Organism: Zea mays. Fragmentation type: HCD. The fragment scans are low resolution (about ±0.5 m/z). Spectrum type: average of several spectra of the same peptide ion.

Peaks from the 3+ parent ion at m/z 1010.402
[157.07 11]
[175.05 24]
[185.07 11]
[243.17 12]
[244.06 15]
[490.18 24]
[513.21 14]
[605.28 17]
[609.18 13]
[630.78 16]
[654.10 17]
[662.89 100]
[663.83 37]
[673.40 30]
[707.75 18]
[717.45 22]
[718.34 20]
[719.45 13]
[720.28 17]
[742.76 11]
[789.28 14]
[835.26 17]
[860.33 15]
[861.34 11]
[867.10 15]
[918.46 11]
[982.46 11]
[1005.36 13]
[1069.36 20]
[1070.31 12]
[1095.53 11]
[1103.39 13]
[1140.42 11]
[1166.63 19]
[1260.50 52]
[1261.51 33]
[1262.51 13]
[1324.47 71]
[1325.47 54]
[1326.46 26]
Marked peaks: [(175.05, "y1"), (490.18, "y4"), (605.28, "y5"), (720.28, "y6"), (835.26, "y7"), (982.46, "y8"), (1069.36, "y9"), (1140.42, "y10"), (1324.47, "y12"), (662.89, "y12++"), (244.06, "b3"), (789.28, "b8"), (860.33, "b9"), (1103.39, "b11"), (157.07, "y1-H2O"), (513.21, "b6-H2O"), (1070.31, "y9 M+1"), (1325.47, "y12 M+1")]
Call: DGAGTEEEADQN(+0.98)Q(+0.98)SSALPSASM(+15.99)DDDSIDR (confidence 60%) / DGAGTEEEADQ(+0.98)N(+0.98)QSSALPSASM(+15.99)DDDSIDR (confidence 25%) / DGAGTEEEADQ(+0.98)NQ(+0.98)SSALPSASM(+15.99)DDDSIDR (confidence 15%)